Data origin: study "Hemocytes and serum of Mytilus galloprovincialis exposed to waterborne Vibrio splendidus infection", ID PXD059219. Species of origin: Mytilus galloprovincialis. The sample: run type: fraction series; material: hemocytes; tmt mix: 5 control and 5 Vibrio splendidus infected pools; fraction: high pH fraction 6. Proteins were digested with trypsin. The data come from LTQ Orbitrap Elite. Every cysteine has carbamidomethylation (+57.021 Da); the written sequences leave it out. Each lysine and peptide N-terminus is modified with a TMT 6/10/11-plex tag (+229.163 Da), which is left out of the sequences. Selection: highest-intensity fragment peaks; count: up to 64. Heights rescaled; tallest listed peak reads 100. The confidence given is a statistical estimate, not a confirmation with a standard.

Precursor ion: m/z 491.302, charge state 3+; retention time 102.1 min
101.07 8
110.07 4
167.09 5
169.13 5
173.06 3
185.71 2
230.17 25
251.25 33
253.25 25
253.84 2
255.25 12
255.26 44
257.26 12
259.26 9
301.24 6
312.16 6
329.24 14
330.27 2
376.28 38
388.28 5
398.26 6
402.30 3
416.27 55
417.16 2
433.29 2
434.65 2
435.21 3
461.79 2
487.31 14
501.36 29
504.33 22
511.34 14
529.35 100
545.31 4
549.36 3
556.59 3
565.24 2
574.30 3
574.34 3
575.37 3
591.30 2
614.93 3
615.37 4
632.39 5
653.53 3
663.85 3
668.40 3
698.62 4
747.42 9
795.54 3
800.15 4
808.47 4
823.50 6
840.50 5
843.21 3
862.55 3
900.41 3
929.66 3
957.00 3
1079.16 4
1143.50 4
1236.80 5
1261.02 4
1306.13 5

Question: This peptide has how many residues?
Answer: Number of residues: 10.

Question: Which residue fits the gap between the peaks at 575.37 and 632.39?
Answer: It works out to 57.02, which fits glycine (G) (residue mass 57.02).

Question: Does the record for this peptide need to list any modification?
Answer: The answer is no.

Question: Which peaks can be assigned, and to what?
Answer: 101.07 -> immonium Q; 173.06 -> internal DG; 230.17 -> cleaved tag; 301.24 -> a1; 312.16 -> internal PVD; 329.24 -> b1; 376.28 -> y1; 388.28 -> a2; 398.26 -> b2-H2O; 416.27 -> b2; 487.31 -> y2-NH3; 501.36 -> a3; 504.33 -> y2; 511.34 -> b3-H2O; 529.35 -> b3; 575.37 -> y3; 615.37 -> y4-NH3; 632.39 -> y4; 747.42 -> y5; 840.50 -> b6

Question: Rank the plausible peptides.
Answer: VSLPVDGAQK
Assignment confidence: 99%

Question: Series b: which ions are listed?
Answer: b1, b2, b3 and b6.

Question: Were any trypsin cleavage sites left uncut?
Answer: No site was missed.

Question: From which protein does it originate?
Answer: Uncharacterized protein (MGAL_10B009236, A0A8B6CCQ9), residues 46 to 55.